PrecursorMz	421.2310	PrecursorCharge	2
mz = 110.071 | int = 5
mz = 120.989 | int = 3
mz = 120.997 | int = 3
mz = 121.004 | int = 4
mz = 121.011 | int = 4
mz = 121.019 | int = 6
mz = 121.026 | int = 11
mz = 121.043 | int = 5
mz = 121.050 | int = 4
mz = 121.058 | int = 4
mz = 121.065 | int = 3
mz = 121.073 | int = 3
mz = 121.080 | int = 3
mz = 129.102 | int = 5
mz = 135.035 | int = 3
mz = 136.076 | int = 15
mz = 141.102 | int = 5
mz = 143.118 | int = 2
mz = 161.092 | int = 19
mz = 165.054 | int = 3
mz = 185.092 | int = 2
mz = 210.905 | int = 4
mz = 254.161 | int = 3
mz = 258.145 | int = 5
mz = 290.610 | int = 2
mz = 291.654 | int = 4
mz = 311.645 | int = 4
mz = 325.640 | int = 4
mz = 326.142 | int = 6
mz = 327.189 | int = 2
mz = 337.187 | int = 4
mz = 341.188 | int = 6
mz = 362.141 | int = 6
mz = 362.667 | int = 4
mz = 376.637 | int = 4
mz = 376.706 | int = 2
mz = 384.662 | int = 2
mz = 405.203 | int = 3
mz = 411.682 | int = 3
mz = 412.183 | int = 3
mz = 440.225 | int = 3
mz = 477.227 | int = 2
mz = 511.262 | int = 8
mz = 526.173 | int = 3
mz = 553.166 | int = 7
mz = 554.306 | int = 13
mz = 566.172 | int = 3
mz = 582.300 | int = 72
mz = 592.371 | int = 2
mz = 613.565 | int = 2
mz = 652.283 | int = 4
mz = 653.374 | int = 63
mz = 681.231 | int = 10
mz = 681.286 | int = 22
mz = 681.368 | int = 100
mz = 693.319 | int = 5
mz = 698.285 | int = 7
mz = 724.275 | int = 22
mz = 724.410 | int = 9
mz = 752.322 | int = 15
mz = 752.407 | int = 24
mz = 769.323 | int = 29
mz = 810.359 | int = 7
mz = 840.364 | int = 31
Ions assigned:
* 161.092 = y2 +AA
* 254.161 = b2 +RP
* 440.225 = b4 +EG
* 511.262 = b5 +A
* 582.300 = b6 +A
* 291.654 = b6 2+
* 681.368 = b7 +V
* 341.188 = b7 2+
* 752.407 = b8 +A
* 376.706 = b8 2+
* 554.306 = a6
* 653.374 = a7
* 724.410 = a8
Sequence: RPEGAAVAA
How sure: confident
Modifications: none
Chemical formula: C35H60N12O12
Monoisotopic mass: 840.4454 Da
Share of listed intensity explained: 50%
Bond coverage: 6 of 8
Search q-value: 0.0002
Protein: Krueppel-like factor 13 (KLF13, Q9Y2Y9)
Location: 34-42
Protein's organism: Homo sapiens
Neutral mass: 840.447 Da
Order taken from the database: R1-P2, E3-G4

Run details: The sample comes from Homo sapiens. Conditions of this sample: material: primary tumor tissue (large intestine); clinical group: mucinous adenocarcinoma; extract: HLA class I peptides (W6/32 immunoprecipitation). The spectra come from peptides that were not subjected to protease digestion. Acquisition was done on Orbitrap Ascend.